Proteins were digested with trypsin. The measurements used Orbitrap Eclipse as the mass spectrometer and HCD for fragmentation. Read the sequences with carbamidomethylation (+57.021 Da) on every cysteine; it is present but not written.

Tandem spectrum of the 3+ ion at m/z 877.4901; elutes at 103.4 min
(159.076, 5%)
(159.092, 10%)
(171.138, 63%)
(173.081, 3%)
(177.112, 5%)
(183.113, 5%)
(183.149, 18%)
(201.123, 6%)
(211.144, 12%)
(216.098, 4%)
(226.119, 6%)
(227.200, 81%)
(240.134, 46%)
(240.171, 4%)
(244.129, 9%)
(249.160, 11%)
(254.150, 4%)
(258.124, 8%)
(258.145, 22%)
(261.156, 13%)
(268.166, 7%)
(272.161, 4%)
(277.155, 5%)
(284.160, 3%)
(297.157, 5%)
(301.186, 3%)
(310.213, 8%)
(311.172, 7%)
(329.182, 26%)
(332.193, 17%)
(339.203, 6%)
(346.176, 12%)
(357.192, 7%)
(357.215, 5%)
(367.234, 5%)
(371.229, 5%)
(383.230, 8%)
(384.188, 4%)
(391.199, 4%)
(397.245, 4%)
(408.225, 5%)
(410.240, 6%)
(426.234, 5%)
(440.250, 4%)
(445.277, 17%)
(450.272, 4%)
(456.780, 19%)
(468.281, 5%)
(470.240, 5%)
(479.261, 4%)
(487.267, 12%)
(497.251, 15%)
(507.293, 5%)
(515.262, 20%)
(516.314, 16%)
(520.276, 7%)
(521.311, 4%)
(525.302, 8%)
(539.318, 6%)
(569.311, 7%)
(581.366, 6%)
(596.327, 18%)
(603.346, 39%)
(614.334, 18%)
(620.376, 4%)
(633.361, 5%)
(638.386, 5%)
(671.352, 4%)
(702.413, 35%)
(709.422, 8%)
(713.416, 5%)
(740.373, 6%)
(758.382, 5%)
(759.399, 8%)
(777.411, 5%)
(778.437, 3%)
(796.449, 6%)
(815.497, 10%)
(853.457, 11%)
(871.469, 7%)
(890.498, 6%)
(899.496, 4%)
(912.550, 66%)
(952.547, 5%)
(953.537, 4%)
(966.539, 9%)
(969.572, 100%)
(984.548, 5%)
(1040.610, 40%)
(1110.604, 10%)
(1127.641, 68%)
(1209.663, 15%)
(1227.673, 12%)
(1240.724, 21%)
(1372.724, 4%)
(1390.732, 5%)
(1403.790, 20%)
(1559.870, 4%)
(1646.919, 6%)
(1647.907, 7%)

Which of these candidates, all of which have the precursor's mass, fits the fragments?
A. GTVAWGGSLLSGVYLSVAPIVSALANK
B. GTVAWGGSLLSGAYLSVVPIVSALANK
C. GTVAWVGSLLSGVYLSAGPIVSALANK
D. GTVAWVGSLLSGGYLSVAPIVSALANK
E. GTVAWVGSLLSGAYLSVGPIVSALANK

C - GTVAWVGSLLSGVYLSAGPIVSALANK. Matched fragment ions of the b and y series: 13 for A, 13 for B, 27 for C, 20 for D and 21 for E.

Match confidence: 99%
Interpreted peaks: y10 = 969.57; y12 = 1127.64; y9 = 912.55; b3-H2O = 240.13; y11 = 1040.61; y6 = 603.35; y7 = 702.41; b4 = 329.18; b3 = 258.15; y13 = 1240.72; b5 = 515.26; y14 = 1403.79; y9++ = 456.78; internal PI-CO = 183.15; b6 = 614.33; y4 = 445.28; y3 = 332.19; y5 = 516.31; b5-H2O = 497.25; b13-H2O = 1209.66; y2 = 261.16; internal PI = 211.14; a5 = 487.27; b13 = 1227.67; b9-H2O = 853.46; internal YL-CO = 249.16; b12-H2O = 1110.60; immonium W = 159.09; y8 = 815.50; y2-NH3 = 244.13; b10-H2O = 966.54; internal PIV = 310.21; internal AW = 258.12; b4-H2O = 311.17; internal GPI = 268.17; internal VAW = 357.19; b9 = 871.47; internal AGP = 226.12; b8-H2O = 740.37; internal TV = 201.12; internal AGPI = 339.20; y17 = 1646.92; internal PIVSAL = 581.37; internal GSLL = 371.23; b8 = 758.38; b14 = 1390.73; internal GPIV = 367.23; b2 = 159.08; internal PIVSA = 468.28; b10 = 984.55; internal YL = 277.16; internal TV-H2O = 183.11; internal VGSL = 357.22; y10-NH3 = 952.55; internal TVA = 272.16; internal PIVS = 397.25; y16 = 1559.87; internal TVA-H2O = 254.15; internal SAG = 216.10; b7 = 671.35; b14-H2O = 1372.72; a4 = 301.19